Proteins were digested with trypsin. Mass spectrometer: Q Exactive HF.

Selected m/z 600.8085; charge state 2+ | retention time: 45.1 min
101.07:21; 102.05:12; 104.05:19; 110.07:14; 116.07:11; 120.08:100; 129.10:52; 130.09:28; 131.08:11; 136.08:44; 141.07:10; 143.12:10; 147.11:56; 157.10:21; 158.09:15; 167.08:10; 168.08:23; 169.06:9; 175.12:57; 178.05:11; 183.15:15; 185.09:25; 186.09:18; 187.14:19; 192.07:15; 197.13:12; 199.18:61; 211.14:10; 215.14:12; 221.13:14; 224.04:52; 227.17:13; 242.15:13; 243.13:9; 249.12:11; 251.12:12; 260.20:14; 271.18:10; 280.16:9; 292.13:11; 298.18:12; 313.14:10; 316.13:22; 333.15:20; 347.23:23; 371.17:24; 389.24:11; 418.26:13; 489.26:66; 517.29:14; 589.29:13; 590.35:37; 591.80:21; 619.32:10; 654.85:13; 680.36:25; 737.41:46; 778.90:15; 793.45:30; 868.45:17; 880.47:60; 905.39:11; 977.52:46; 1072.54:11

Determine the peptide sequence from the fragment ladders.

The precursor appears at m/z 600.8085 with charge 2+; its neutral mass is 1199.602 Da.

Stepping through the y ions from the C-terminus, beginning from water plus a proton (19.018):
y1 147.11: +128.09 = K
y2 260.20: +113.09 = L/I
y3 347.23: +87.03 = S
y4 418.26: +71.03 = A
y6 590.35: +172.09 = a gap that could be A + T
y7 737.41: +147.06 = F
y8 868.45: +131.04 = M
y10 1072.54: +204.09 = a gap that could be F + G
Interval from the last y ion to the full peptide (MH+): 128.07 = Q

Reading from the N-terminal end, the b series starts at a proton (1.007):
b2 186.09: +185.08 = a gap that could be A + N, or G + Q
b3 333.15: +147.06 = F

The complement of y 1072.54 lies 57.01 from b 186.09: G

Reading, N- to C-terminus: QGFMF<172.09>ASLK (unresolved stretches are given as masses). L = Leu or Ile.

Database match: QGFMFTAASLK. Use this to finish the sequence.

172.09 Da is TA, whose residues add up to 172.085.
Calculated mass 1199.601 Da; observed 1199.602 Da.

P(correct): 0.99
Assigned peaks: {"101.07": "a1", "104.05": "imm M", "120.08": "imm F", "129.10": "y1-H2O", "130.09": "y1-NH3", "147.11": "y1", "158.09": "a2", "168.08": "b2-H2O", "169.06": "b2-NH3", "186.09": "b2", "260.20": "y2", "316.13": "b3-NH3", "333.15": "b3", "347.23": "y3", "418.26": "y4", "590.35": "y6", "591.80": "precursor-H2O^2+", "737.41": "y7", "868.45": "y8", "1072.54": "y10"}